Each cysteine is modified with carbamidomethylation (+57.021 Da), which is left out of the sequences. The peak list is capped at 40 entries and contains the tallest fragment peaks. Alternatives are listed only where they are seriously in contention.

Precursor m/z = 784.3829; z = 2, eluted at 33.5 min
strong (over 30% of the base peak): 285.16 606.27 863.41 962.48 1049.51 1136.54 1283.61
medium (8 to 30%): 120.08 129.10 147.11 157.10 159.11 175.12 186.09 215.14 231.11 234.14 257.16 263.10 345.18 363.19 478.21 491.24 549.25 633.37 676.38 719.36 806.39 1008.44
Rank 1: VGQFSSVGSLGADESK, 99%
Mods: none
Matched intensity: 77%
Backbone bonds with an ion: 13 of 15
Marked peaks:
mz,ion
120.08,immonium F
129.10,a(2)
147.11,y(1)
157.10,b(2)
186.09,internal GQ
234.14,y(2)
257.16,a(3)
285.16,b(3)
345.18,y(3)-18
363.19,y(3)
478.21,y(4)
549.25,y(5)
606.27,y(6)
719.36,y(7)
806.39,y(8)
863.41,y(9)
1049.51,y(11)
1136.54,y(12)
1283.61,y(13)

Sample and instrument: Organism(s): Homo sapiens. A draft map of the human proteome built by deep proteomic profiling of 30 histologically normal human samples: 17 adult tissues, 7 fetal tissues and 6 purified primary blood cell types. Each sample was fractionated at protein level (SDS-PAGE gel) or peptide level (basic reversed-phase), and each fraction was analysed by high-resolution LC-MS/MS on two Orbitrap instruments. The sample: clinical group: histologically normal; time: adult; material: monocytes; extract: basic reversed-phase peptide fractionation; method: basic reversed-phase fractionation, LTQ Orbitrap Elite; fraction: 07. Fragmentation = HCD.